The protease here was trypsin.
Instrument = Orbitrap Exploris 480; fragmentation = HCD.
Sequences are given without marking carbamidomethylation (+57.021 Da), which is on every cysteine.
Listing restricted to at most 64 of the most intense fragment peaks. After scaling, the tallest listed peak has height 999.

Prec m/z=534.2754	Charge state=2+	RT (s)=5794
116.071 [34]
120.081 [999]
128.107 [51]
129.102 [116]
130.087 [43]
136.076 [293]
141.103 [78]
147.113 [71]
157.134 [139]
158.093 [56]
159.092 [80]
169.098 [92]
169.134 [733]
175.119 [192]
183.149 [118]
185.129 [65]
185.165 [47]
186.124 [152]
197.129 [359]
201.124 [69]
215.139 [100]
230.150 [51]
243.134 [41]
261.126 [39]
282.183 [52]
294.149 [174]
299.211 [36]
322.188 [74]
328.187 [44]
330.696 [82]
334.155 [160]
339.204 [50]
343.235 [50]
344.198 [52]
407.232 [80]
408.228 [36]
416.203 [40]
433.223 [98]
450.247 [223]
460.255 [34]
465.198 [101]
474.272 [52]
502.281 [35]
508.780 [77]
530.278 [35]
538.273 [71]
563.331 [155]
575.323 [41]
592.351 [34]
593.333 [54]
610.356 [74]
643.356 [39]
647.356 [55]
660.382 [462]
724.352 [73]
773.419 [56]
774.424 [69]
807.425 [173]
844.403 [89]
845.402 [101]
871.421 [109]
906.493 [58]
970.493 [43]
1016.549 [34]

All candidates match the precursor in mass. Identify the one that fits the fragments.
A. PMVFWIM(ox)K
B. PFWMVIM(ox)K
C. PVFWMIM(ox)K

C, PVFWMIM(ox)K. b and y ions that find a matching peak: 4 for A, 4 for B and 10 for C.

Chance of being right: 99%
Ions assigned:
120.081 imm F
129.102 y1-H2O
130.087 y1-NH3
147.113 y1
159.092 imm W
169.134 a2
197.129 b2
230.150 y2-CH4SO
261.126 y4-NH3^2+
294.149 y2
334.155 internal FW
343.235 y3-CH4SO
344.198 b3
407.232 y3
433.223 internal VFW
465.198 internal FWM
474.272 y4-CH4SO
502.281 a4
530.278 b4
538.273 y4
724.352 y5
807.425 y6-CH4SO
871.421 y6
906.493 y7-CH4SO
970.493 y7